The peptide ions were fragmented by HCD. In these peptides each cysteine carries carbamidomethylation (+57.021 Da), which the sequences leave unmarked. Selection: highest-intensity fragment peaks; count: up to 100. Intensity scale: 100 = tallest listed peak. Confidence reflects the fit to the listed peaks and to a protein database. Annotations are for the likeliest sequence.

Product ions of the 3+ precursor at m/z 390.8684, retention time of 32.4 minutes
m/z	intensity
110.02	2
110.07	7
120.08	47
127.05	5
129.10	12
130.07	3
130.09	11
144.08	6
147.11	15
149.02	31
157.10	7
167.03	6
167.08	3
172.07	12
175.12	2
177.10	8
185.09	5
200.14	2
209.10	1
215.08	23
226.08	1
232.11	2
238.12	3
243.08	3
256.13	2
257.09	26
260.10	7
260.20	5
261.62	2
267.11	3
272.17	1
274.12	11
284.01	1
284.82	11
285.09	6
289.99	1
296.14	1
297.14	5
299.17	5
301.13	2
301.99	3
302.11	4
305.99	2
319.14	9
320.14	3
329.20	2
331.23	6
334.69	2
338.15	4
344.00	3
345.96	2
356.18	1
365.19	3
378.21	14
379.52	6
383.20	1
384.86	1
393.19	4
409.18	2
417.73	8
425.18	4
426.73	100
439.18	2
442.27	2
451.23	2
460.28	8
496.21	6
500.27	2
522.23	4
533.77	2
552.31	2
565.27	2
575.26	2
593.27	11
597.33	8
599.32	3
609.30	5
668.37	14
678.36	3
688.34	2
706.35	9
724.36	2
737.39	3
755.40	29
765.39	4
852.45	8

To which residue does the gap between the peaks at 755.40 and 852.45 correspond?
The spacing comes out at 97.05. That corresponds to proline (P), residue mass 97.05.

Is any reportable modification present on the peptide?
Negative.

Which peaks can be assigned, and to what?
mz,ion
147.11,y1 +K
260.20,y2 +L
331.23,y3 +A
460.28,y4 +E
597.33,y5 +H
299.17,y5++
668.37,y6 +A
334.69,y6++
755.40,y7 +S
378.21,y7++
852.45,y8 +P
426.73,y8++
284.82,y8+++
500.27,y9++ +F
172.07,b2 +NG
319.14,b3 +F
129.10,y1-H2O
130.09,y1-NH3
442.27,y4-H2O
737.39,y7-H2O
417.73,y8-H2O++
301.13,b3-H2O
302.11,b3-NH3
144.08,a2
384.86,p-H2O+++
157.10,internal-PS-CO
167.08,internal-PS-H2O
185.09,internal-PS
209.10,internal-AH
238.12,internal-PSA-H2O
256.13,internal-PSA
267.11,internal-HE
296.14,internal-SAH
338.15,internal-AHE
393.19,internal-PSAH
409.18,internal-AHEA
425.18,internal-SAHE
451.23,internal-HEAL
522.23,internal-PSAHE
593.27,internal-PSAHEA
110.07,imm(H)
120.08,imm(F)

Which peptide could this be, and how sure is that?
NGFPSAHEALK
Probability: 0.99
Other contenders: none close